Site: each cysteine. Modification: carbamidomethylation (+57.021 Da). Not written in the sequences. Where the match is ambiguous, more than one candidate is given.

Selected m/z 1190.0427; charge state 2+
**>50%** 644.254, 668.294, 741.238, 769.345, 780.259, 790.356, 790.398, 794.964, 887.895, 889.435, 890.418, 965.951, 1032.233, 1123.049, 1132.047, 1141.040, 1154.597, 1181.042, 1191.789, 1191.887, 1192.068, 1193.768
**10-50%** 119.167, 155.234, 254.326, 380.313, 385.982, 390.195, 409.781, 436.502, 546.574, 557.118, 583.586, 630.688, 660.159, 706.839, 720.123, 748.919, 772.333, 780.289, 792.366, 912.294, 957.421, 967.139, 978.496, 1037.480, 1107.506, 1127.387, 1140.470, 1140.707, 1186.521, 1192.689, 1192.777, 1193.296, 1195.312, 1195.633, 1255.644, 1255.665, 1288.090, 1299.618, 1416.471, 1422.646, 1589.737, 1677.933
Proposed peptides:
#1 NDHLTSTTSS(ph)PGVIVPESSENK [moderate, 75%]
#2 NDHLTSTTS(ph)SPGVIVPESSENK [very weak, 5%]
The doubt is over which residue is modified.
Source protein: Geminin (GMNN, O75496)
What each peak is under the best match: {"390.195": "y3", "644.254": "internal-PESSEN", "668.294": "b6", "769.345": "b7", "772.333": "y7-18", "790.356": "y7", "889.435": "y8", "957.421": "b9", "1141.040": "p-98^2", "1181.042": "p-18^2", "1255.644": "y12", "1422.646": "y13", "1589.737": "b15"}

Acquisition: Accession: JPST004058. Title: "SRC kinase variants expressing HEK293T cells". Sample organism: Homo sapiens. The proteins underwent trypsin digestion.